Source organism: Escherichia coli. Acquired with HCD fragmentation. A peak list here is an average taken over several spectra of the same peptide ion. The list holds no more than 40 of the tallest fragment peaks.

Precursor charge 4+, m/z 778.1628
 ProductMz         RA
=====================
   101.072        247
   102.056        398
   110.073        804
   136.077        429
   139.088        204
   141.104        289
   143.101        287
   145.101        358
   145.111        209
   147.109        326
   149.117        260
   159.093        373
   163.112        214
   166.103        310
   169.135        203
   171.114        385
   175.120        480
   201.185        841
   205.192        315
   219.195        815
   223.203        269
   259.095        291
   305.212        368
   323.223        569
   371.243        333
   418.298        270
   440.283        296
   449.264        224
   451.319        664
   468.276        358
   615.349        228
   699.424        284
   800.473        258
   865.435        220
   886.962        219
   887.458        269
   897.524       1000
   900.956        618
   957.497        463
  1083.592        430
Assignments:
- 101.072: Q immonium
- 102.056: E immonium
- 136.077: Y immonium
- 175.120: y1
- 305.212: cleaved tag
- 371.243: y3
- 440.283: a1
- 449.264: y8²⁺
- 468.276: b1
- 615.349: b2
- 699.424: y6
- 800.473: y7
- 865.435: b12²⁺
- 897.524: y8
- 900.956: b13²⁺
- 957.497: b14²⁺
- 1083.592: y10
Proposed peptide: [iTRAQ8plex]-YFAETTALRPDC[Carbamidomethyl]AIIGEPTSLQPVR - 90%
Formula: C131[13C]7H221N36[15N]O42S | Theoretical neutral mass: 3108.6221 Da | Intensity explained: 43% | Bond coverage: 11 of 24 | Protein match: Acetylornithine deacetylase (argE, P23908) | Protein's organism: Escherichia coli | Residues whose order the peaks leave open: A3-C12, G16-E17, S20-Q22, P23-V24